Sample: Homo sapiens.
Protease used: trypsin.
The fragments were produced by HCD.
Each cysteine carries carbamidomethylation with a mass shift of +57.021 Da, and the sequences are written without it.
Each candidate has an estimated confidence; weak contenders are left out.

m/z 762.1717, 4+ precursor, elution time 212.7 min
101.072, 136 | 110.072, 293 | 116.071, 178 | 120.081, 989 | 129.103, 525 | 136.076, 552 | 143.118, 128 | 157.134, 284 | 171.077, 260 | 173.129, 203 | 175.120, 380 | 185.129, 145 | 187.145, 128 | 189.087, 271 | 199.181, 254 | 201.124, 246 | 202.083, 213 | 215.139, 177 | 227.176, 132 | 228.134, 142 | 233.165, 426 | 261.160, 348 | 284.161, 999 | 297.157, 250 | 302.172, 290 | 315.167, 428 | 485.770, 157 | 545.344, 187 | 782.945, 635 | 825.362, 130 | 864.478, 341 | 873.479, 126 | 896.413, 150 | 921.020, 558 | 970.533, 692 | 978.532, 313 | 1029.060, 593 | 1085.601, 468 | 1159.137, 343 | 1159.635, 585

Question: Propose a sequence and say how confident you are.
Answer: STLINSLFLTDLYPERVIPGAAEKIER (confidence 99%)

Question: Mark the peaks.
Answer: 120.08 [imm. F]; 136.08 [imm. Y]; 171.08 [b2-H2O]; 173.13 [internal SL-CO]; 175.12 [y1]; 187.15 [internal TL-CO]; 189.09 [b2]; 199.18 [internal LI-CO]; 201.12 [internal SL]; 202.08 [internal NS]; 215.14 [internal TL]; 227.18 [internal LI]; 228.13 [internal IN]; 233.17 [internal LF-CO]; 261.16 [internal LF]; 284.16 [b3-H2O]; 297.16 [internal PGAA]; 302.17 [b3]; 315.17 [internal INS]; 485.77 [y9++]; 545.34 [y4]; 782.95 [y14++]; 864.48 [y15++]; 873.48 [y8]; 921.02 [y16++]; 970.53 [y9]; 978.53 [y17++]; 1029.06 [y18++]; 1085.60 [y19++]; 1159.14 [y20++]; 1159.64 [y20++ isotope]

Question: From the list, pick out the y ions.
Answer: y1, y4, y8, y9, y14, y15, y16, y17, y18, y19 and y20.

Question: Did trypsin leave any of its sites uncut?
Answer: The sequence shows 2: after R16 and K24.

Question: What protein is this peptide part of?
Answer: Septin-2 (SEPTIN2, Q15019), residues 51 to 77.